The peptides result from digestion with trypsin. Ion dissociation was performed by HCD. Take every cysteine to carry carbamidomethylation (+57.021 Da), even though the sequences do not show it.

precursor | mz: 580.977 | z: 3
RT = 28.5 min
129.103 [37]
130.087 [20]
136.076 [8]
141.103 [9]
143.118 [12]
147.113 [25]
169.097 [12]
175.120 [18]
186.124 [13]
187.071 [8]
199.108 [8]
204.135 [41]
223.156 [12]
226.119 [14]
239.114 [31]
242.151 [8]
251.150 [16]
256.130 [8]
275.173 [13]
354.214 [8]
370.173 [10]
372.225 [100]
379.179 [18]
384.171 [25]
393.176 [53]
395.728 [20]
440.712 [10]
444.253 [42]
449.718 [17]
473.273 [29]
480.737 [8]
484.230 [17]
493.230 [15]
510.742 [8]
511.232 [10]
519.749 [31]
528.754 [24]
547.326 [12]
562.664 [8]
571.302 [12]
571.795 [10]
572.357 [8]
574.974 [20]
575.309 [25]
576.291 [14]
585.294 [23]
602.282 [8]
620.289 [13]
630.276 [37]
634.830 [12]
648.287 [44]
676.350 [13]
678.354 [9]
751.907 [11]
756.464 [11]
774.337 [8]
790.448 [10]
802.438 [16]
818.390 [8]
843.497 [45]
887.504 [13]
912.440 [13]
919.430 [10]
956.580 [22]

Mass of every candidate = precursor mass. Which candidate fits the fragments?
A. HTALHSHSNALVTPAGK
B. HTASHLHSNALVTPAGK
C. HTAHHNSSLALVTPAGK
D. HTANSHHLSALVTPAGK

(D)
The b and y ion matches total 13 for A, 13 for B, 15 for C and 20 for D.

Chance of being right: 99%
Fragment matches:
ion	m/z
y(1)	147.11
y(2)	204.14
y(3)	275.17
y(4)	372.23
y(5)	473.27
y(8)	756.46
y(9)	843.50
y(10)	956.58
y(11) 2+	547.33
y(15) 2+	751.91
y(16) 2+	802.44
b(2)	239.11
b(5)	511.23
b(6)	648.29
b(7) 2+	393.18
b(8) 2+	449.72
b(9) 2+	493.23
b(10) 2+	528.75
b(11) 2+	585.29
b(12) 2+	634.83
y(1)-H2O	129.10
y(1)-NH3	130.09
y(2)-H2O	186.12
y(4)-H2O	354.21
b(6)-H2O	630.28
b(7)-H2O 2+	384.17
b(8)-H2O 2+	440.71
b(9)-H2O 2+	484.23
b(10)-H2O 2+	519.75
b(11)-H2O 2+	576.29
b(13)-H2O 2+	676.35
a(6)	620.29
prec-H2O 3+	574.97
int. PA-CO	141.10
int. PA	169.10
int. TP	199.11
int. HL-CO	223.16
int. PAG	226.12
int. HL	251.15
prec-H2O 3+ isotope	575.31